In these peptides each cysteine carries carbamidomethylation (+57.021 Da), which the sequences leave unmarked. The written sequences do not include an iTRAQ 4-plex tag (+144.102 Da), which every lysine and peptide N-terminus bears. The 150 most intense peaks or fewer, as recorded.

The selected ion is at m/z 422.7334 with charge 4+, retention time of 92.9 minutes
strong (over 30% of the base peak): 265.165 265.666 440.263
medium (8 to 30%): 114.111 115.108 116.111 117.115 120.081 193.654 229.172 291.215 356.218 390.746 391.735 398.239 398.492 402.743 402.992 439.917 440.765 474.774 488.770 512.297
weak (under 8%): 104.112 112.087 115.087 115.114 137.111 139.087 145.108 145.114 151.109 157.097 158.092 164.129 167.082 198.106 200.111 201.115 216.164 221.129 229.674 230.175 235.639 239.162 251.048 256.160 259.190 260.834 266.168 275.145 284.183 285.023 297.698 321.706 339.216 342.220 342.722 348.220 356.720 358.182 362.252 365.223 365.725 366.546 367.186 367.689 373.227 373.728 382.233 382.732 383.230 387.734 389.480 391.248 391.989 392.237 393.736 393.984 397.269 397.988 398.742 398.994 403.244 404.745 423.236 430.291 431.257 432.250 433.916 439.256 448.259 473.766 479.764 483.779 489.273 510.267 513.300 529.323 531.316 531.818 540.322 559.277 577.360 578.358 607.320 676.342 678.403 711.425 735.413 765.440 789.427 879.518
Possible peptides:
  RIDIS(ph)PSTFRK [99%]
Mods: phosphorylation on S5
Chemical formula: C66[13C]6H123N20[15N]2O22P
Precursor mass error: -1.0 ppm
Intensity explained: 66%
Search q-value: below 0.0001
From protein: Thyroid hormone receptor-associated protein 3 (Thrap3, Q569Z6)
Location: 675-685
Protein's organism: Mus musculus
Annotation:
291.215 y1
297.698 y3++
348.220 y4++
391.735 y5++
879.518 y6
440.263 y6++
151.109 b1++
529.323 b3
265.165 b3++
321.706 b4++
430.291 y2-NH3
577.360 y3-NH3
678.403 y4-NH3
339.216 y4-H2O++
765.440 y5-NH3
431.257 y6-H2O++
474.774 y7-H3PO4++
531.316 y8-H3PO4++
397.269 b2-NH3
512.297 b3-NH3
256.160 b3-H2O++
711.425 b5-H3PO4
356.218 b5-H3PO4++
404.745 b6-H3PO4++
448.259 b7-H3PO4++
398.239 parent-H3PO4++++
112.087 immonium R-NH3
120.081 immonium F
145.108 tag ion
114.111 tag reporter
115.108 tag reporter
115.114 tag reporter
116.111 tag reporter
117.115 tag reporter
265.666 b3++ M+1
266.168 b3++ M+2
356.720 b5-H3PO4++ M+1
392.237 y5++ M+1
398.492 parent-H3PO4++++ M+1
398.742 parent-H3PO4++++ M+2
398.994 parent-H3PO4++++ M+3
440.765 y6++ M+1
513.300 b3-NH3 M+1
531.818 y8-H3PO4++ M+1
578.358 y3-NH3 M+1

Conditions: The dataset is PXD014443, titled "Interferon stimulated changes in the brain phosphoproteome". organism=Mus musculus. Experimental condition: material: primary astrocytes; extract: singly phosphorylated peptides; fraction: 2. enzyme=trypsin. Tandem mass spectra were obtained on Q Exactive.